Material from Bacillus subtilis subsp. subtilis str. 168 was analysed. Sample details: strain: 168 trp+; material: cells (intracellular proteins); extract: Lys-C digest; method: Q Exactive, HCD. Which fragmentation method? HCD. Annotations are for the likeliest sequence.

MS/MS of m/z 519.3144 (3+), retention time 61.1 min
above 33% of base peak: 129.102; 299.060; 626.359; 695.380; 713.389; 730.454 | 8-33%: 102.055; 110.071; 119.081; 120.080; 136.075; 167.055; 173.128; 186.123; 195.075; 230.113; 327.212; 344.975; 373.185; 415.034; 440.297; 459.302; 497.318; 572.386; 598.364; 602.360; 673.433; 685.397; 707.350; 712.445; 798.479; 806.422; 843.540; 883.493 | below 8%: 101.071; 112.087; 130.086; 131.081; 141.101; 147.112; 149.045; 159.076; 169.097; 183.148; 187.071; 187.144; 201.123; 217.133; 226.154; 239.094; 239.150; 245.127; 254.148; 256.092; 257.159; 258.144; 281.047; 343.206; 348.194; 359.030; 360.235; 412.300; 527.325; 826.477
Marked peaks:
147.112	y1
360.235	y3
459.302	y4
572.386	y5
673.433	y6
730.454	y7
843.540	y8
327.212	b3
440.297	b4
497.318	b5
626.359	b6
713.389	b7
826.477	b8
883.493	b9
129.102	y1-H2O
130.086	y1-NH3
186.123	y2-H2O
343.206	y3-NH3
712.445	y7-H2O
695.380	b7-H2O
348.194	b7-H2O++
412.300	a4
598.364	a6
685.397	a7
798.479	a8
131.081	internal-GT-CO
159.076	internal-GT
173.128	internal-SI-CO
187.071	internal-GE
201.123	internal-SI
258.144	internal-SIG
102.055	Imm-E
112.087	Imm-R-NH3
Candidate sequences:
1. RAVIGESIGTIVRGK [99%]
Mods: none
Molecular formula: C67H122N22O20
Error: +0.5 ppm
Intensity explained: 65%
Cleavages seen: 11 of 14